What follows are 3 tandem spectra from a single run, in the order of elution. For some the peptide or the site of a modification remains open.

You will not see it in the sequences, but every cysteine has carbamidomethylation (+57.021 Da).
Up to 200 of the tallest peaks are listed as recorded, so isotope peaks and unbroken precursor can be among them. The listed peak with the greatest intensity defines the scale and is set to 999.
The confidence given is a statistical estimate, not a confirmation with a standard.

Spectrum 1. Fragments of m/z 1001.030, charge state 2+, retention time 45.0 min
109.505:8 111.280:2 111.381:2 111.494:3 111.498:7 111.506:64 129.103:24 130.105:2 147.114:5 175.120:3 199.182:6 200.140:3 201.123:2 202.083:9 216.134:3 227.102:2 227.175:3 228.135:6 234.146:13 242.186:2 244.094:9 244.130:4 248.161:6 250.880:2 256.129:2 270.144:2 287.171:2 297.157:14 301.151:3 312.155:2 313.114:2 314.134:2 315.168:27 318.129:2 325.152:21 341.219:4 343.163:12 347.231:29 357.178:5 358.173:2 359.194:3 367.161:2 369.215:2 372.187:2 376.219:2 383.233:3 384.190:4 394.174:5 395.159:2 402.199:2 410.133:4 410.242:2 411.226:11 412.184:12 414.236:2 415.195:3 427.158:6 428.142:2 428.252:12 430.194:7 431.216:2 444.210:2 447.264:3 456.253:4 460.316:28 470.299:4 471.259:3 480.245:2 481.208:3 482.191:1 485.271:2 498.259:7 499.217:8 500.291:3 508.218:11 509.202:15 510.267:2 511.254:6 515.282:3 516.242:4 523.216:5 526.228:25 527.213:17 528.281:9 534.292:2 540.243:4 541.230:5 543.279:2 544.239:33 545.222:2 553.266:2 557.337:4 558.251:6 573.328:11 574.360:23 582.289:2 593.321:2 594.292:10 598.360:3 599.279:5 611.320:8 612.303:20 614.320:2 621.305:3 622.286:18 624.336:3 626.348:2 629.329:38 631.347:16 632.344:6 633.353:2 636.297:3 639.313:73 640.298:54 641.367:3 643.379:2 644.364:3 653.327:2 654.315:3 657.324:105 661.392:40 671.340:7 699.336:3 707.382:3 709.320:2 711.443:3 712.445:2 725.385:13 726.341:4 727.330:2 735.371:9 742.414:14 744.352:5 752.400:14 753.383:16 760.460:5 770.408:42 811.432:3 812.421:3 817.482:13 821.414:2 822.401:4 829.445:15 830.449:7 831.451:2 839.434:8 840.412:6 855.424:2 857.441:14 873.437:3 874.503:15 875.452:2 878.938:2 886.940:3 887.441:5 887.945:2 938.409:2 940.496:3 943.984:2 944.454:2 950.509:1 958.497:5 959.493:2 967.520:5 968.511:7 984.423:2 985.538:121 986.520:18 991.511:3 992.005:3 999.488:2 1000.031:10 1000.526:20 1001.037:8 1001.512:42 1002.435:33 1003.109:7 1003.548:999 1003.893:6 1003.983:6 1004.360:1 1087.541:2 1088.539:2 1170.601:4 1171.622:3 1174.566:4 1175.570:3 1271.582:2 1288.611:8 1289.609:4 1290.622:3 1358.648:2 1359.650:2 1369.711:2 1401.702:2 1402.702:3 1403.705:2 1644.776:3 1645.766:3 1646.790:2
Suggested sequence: ILKDQLNSEEPTPSAQTK via the M+2 peak
Confidence in the match: 60%
Also possible: QDSPTGIIDTIASQNIISK [15%]
More than one peptide fits the precursor and some of the fragments.
Observed mass: 2000.045 Da (M+2 peak)
Matched peaks (first sequence):
147.114 → y1
248.161 → y2
376.219 → y3
447.264 → y4
534.292 → y5
631.347 → y6
829.445 → y8
958.497 → y9
1087.541 → y10
1174.566 → y11
1288.611 → y12
1401.702 → y13
1644.776 → y15
886.940 → y16^2+
227.175 → b2
470.299 → b4
598.360 → b5
711.443 → b6
1170.601 → b10
812.421 → b15^2+
129.103 → y1-H2O
359.194 → y3-NH3
614.320 → y6-NH3
811.432 → y8-H2O
1271.582 → y12-NH3
636.297 → y12-NH3^2+
199.182 → a2
991.511 → parent-NH3^2+
130.105 → y1-H2O 13C
632.344 → y6 13C
633.353 → y6 13C2
712.445 → b6 13C
830.449 → y8 13C
831.451 → y8 13C2
887.441 → y16^2+ 13C
887.945 → y16^2+ 13C2
959.493 → y9 13C
992.005 → parent-NH3^2+ 13C
1088.539 → y10 13C
1175.570 → y11 13C
1289.609 → y12 13C
1290.622 → y12 13C2
1402.702 → y13 13C
1403.705 → y13 13C2
1645.766 → y15 13C

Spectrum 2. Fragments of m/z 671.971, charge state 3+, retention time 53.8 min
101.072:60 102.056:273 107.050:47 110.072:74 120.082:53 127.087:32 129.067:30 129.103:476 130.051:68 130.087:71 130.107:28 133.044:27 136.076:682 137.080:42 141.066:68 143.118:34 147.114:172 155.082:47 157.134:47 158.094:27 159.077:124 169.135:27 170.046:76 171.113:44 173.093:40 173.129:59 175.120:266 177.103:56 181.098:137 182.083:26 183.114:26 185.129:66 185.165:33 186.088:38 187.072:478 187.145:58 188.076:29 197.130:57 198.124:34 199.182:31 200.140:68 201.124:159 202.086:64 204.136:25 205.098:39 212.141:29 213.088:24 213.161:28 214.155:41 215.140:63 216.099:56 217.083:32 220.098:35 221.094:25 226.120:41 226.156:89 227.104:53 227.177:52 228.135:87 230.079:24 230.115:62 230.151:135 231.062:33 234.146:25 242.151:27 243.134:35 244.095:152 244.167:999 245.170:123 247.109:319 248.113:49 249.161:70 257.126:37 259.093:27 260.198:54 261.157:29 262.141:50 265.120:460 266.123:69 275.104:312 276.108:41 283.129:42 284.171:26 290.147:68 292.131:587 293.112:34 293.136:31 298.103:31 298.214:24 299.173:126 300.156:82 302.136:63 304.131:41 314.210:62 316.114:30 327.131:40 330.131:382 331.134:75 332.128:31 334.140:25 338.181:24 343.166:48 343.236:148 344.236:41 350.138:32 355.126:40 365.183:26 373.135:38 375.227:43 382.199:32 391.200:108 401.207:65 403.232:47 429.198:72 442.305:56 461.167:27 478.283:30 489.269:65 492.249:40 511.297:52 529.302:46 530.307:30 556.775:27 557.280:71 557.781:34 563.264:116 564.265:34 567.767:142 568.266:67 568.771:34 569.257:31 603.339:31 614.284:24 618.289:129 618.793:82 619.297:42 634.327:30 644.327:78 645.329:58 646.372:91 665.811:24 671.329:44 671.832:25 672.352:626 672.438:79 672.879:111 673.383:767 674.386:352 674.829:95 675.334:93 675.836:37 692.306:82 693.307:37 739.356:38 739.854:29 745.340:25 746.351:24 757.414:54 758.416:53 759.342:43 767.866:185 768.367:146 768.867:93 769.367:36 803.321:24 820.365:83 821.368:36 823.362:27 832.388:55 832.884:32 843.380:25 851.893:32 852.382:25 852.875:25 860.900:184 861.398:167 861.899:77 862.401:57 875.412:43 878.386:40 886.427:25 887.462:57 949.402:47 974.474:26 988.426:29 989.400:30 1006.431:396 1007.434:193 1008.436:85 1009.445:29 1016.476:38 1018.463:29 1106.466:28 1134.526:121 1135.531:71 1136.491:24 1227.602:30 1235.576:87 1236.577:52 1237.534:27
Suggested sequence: EYGEGELTKGEQECIDR via the M+1 peak
Confidence in the match: 99%
Modified residues: only the fixed ones | Bond coverage: 15 of 16 | Species: Candida albicans | Observed mass: 2012.891 Da (M+1 peak)
Matched peaks:
175.120 → y1
290.147 → y2
403.232 → y3
563.264 → y4
692.306 → y5
820.365 → y6
949.402 → y7
1006.431 → y8
1134.526 → y9
567.767 → y9^2+
1235.576 → y10
618.289 → y10^2+
674.829 → y11^2+
739.356 → y12^2+
767.866 → y13^2+
832.388 → y14^2+
860.900 → y15^2+
293.112 → b2
350.138 → b3
158.094 → y1-NH3
988.426 → y8-H2O
989.400 → y8-NH3
851.893 → y15-H2O^2+
852.382 → y15-NH3^2+
275.104 → b2-H2O
332.128 → b3-H2O
461.167 → b4-H2O
102.056 → a1
265.120 → a2
244.095 → int GEG
298.103 → int EGE-H2O
300.156 → int GEL
316.114 → int EGE
343.236 → int LTK
373.135 → int GEGE
401.207 → int GELT
429.198 → int EGEL
101.072 → immonium Q
133.044 → immonium C(cam)
136.076 → immonium Y
137.080 → immonium Y 13C
266.123 → a2 13C
276.108 → b2-H2O 13C
344.236 → int LTK 13C
564.265 → y4 13C
568.266 → y9^2+ 13C
568.771 → y9^2+ 13C2
618.793 → y10^2+ 13C
619.297 → y10^2+ 13C2
675.334 → y11^2+ 13C
675.836 → y11^2+ 13C2
693.307 → y5 13C
739.854 → y12^2+ 13C
768.367 → y13^2+ 13C
768.867 → y13^2+ 13C2
769.367 → y13^2+ 13C3
821.368 → y6 13C
832.884 → y14^2+ 13C
861.398 → y15^2+ 13C
861.899 → y15^2+ 13C2
862.401 → y15^2+ 13C3
1007.434 → y8 13C
1008.436 → y8 13C2
1009.445 → y8 13C3
1135.531 → y9 13C
1236.577 → y10 13C

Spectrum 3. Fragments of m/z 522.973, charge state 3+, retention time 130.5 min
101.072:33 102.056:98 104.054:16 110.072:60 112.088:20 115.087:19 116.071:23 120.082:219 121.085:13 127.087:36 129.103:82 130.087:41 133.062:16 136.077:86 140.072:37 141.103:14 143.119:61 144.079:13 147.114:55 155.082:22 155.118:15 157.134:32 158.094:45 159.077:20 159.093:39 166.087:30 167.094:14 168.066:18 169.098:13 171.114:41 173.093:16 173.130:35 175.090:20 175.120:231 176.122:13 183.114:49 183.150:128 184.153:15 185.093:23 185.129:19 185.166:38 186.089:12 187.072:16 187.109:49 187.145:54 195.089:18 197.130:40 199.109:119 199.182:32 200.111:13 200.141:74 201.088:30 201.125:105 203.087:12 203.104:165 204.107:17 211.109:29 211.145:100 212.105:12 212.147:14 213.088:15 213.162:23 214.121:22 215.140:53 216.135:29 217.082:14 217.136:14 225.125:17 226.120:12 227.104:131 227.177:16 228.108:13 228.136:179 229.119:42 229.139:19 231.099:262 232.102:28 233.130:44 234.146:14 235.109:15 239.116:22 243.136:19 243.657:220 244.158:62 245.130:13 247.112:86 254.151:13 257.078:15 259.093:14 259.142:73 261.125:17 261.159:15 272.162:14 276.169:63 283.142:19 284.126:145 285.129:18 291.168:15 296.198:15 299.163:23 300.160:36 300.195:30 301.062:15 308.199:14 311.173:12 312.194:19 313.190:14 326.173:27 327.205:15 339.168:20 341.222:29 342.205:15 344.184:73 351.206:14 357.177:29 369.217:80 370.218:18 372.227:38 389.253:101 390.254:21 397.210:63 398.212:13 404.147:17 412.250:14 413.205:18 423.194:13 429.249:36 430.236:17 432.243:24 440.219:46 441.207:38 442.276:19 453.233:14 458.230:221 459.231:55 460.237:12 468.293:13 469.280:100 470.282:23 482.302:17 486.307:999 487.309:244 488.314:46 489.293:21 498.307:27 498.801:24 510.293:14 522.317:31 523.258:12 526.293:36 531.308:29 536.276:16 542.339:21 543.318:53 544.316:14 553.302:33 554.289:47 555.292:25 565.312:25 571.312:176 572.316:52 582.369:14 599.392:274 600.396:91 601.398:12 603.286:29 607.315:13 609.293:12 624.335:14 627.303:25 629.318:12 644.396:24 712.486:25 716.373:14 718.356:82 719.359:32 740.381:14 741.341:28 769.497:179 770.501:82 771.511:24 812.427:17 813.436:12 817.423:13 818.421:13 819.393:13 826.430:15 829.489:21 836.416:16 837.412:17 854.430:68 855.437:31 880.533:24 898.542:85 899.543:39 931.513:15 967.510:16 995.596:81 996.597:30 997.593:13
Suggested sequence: TELNIPEGILPLTR via the M+1 peak
Confidence in the match: 99%
Modified residues: none | Bond coverage: 12 of 13 | Species: Candida albicans | Observed mass: 1565.897 Da (M+1 peak)
Matched peaks:
175.120 → y1
276.169 → y2
389.253 → y3
486.307 → y4
243.657 → y4^2+
599.392 → y5
769.497 → y7
898.542 → y8
995.596 → y9
231.099 → b2
344.184 → b3
458.230 → b4
571.312 → b5
854.430 → b8
967.510 → b9
158.094 → y1-NH3
259.142 → y2-NH3
372.227 → y3-NH3
468.293 → y4-H2O
469.280 → y4-NH3
582.369 → y5-NH3
880.533 → y8-H2O
489.293 → y9-H2O^2+
213.088 → b2-H2O
326.173 → b3-H2O
440.219 → b4-H2O
553.302 → b5-H2O
554.289 → b5-NH3
836.416 → b8-H2O
837.412 → b8-NH3
203.104 → a2
430.236 → a4
543.318 → a5
143.119 → int GI-CO
159.077 → int EG-CO
171.114 → int GI
183.150 → int IP-CO
187.072 → int EG
187.145 → int LT-CO
197.130 → int LT-H2O
199.109 → int PE-CO
199.182 → int IL-CO
200.141 → int LN-CO
211.145 → int IP
215.140 → int LT
225.125 → int EL-H2O
227.104 → int PE
227.177 → int IL
228.136 → int LN
243.136 → int EL
284.126 → int PEG
312.194 → int PLT
339.168 → int ELN-H2O
341.222 → int LNI
357.177 → int ELN
397.210 → int IPEG
510.293 → int PEGIL
102.056 → immonium E
112.088 → immonium R-NH3
176.122 → y1 13C
184.153 → int IP-CO 13C
200.111 → int PE-CO 13C
204.107 → a2 13C
212.147 → int IP 13C
228.108 → int PE 13C
229.139 → int LN 13C
232.102 → b2 13C
244.158 → y4^2+ 13C
285.129 → int PEG 13C
390.254 → y3 13C
398.212 → int IPEG 13C
459.231 → b4 13C
460.237 → b4 13C2
470.282 → y4-NH3 13C
487.309 → y4 13C
488.314 → y4 13C2
555.292 → b5-NH3 13C
572.316 → b5 13C
600.396 → y5 13C
601.398 → y5 13C2
770.501 → y7 13C
771.511 → y7 13C2
855.437 → b8 13C
899.543 → y8 13C
996.597 → y9 13C
997.593 → y9 13C2

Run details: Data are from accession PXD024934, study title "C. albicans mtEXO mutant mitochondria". Organism(s): Candida albicans. Sample details: material: isolated mitochondria; extract: FASP trypsin digest. Protein cleavage by trypsin. Instrument and fragmentation method: LTQ Orbitrap Elite, HCD.